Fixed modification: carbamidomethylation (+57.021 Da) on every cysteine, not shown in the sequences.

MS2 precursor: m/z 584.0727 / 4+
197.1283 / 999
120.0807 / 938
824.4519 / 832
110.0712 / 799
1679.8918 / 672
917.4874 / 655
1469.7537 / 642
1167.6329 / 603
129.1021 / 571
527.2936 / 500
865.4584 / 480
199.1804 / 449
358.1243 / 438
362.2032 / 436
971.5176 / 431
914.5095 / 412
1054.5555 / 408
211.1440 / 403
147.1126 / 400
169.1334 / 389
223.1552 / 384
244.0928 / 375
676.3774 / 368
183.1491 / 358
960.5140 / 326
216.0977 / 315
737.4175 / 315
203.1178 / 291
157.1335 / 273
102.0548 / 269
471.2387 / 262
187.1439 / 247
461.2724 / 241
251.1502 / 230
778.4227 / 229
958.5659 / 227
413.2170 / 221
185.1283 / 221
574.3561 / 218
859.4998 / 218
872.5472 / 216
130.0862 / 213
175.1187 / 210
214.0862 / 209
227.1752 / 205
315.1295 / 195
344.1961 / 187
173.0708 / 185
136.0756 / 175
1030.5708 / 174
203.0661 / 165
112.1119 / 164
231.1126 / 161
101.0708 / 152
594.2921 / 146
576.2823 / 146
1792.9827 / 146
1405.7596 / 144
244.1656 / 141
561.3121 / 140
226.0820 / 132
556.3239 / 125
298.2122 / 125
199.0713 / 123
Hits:
1. NEAILLPIHGTM(ox)IPFHVSTVK - 0.90
Elemental formula: C107H173N27O29S; Mass error: +0.2 ppm; Backbone bonds with an ion: 7 of 20; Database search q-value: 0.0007
Fragment matches:
147.11 → y1
914.51 → y8
1469.75 → y13
1679.89 → y15
1792.98 → y16
244.09 → b2
315.13 → b3
129.10 → y1-H2O
130.09 → y1-NH3
1405.76 → y13-CH4SO
226.08 → b2-H2O
216.10 → a2
778.42 → parent 3+
298.21 → AIL internal
102.05 → imm. E
110.07 → imm. H
120.08 → imm. F

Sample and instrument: The sample was prepared from Nicotiana benthamiana. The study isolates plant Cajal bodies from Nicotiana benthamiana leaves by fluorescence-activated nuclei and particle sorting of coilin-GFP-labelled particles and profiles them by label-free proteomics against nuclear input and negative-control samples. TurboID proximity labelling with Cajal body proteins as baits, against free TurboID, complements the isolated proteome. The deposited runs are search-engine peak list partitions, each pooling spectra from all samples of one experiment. Conditions of this sample: material: leaf nuclear fractions and isolated Cajal bodies; extract: fluorescence-activated sorted nuclei and particles, crosslink reversed; method: label-free, Orbitrap Exploris 480, top20 HCD; pooled peak list. Cleavage enzyme: trypsin. Fragment peaks have been charge-reduced to 1+ wherever their charge could be determined.